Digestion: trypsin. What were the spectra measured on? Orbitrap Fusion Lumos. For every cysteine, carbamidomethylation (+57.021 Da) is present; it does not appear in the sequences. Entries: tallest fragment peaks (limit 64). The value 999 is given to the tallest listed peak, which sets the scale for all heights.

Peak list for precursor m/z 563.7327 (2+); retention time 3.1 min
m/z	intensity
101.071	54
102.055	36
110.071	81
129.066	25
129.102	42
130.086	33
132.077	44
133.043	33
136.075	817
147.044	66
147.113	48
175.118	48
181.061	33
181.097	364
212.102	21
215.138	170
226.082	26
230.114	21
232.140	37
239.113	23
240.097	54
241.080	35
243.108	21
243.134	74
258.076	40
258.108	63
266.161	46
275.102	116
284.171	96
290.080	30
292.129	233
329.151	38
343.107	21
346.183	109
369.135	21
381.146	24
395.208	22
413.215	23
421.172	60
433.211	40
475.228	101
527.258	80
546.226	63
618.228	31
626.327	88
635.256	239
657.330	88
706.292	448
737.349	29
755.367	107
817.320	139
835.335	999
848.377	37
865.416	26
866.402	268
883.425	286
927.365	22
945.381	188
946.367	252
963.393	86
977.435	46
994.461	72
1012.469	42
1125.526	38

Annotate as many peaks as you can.
101.071 = immonium Q | 102.055 = immonium E | 133.043 = immonium C(cam) | 136.075 = immonium Y | 175.118 = y1 | 230.114 = internal QE-28 | 232.140 = y2 | 240.097 = internal QE-18 | 258.108 = internal QE | 275.102 = b2-17 | 290.080 = internal CE | 292.129 = b2 | 346.183 = y3 | 421.172 = b3 | 475.228 = y4 | 618.228 = y5-17 | 635.256 = y5 | 706.292 = y6 | 817.320 = y7-18 | 835.335 = y7 | 945.381 = y8-18 | 946.367 = y8-17 | 963.393 = y8

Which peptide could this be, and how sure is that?
YQEACENGR (confident)
Another precursor seems to contribute: LEQEVNEHK (2+), giving 147.113 = y1 | 243.134 = b2 | 284.171 = y2 | 413.215 = y3 | 527.258 = y4 | 626.327 = y5 | 755.367 = y6 | 883.425 = y7 | 1012.469 = y8